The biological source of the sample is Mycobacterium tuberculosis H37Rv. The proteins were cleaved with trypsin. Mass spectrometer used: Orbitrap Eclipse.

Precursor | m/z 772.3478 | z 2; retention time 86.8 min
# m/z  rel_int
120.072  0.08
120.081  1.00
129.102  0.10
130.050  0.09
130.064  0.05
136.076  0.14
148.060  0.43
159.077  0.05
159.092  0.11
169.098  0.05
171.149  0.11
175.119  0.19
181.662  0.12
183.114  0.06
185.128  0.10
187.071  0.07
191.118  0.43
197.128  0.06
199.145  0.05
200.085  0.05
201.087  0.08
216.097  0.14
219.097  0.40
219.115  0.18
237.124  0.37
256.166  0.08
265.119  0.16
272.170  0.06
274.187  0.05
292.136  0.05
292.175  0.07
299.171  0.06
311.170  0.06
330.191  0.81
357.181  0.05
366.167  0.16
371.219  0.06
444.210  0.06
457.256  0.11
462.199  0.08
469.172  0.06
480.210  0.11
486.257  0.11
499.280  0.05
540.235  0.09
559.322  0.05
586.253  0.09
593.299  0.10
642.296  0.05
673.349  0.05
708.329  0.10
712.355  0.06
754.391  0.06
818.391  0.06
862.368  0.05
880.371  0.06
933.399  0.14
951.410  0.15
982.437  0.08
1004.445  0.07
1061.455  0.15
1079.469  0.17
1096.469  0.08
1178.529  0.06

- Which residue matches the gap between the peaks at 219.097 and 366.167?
  The gap is 147.070, which matches phenylalanine (F), residue mass 147.068.

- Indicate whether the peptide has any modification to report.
  No, nothing to report.

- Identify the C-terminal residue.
  Glutamate (E).

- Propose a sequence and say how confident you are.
  TYSQIDDGAAGVFAE
Match confidence: high

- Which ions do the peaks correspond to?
  - 148.060: y1
- 219.097: y2
- 366.167: y3
- 265.119: b2
- 480.210: b4
- 593.299: b5
- 708.329: b6
- 880.371: b8
- 951.410: b9
- 1079.469: b11
- 1178.529: b12
- 130.050: y1-H2O
- 201.087: y2-H2O
- 462.199: b4-H2O
- 862.368: b8-H2O
- 933.399: b9-H2O
- 1004.445: b10-H2O
- 1061.455: b11-H2O
- 237.124: a2
- 191.118: int(FA-CO)
- 216.097: int(SQ)
- 219.115: int(FA)
- 299.171: int(AAGV)
- 357.181: int(QID)
- 444.210: int(SQID)
- 120.081: Imm-F
- 136.076: Imm-Y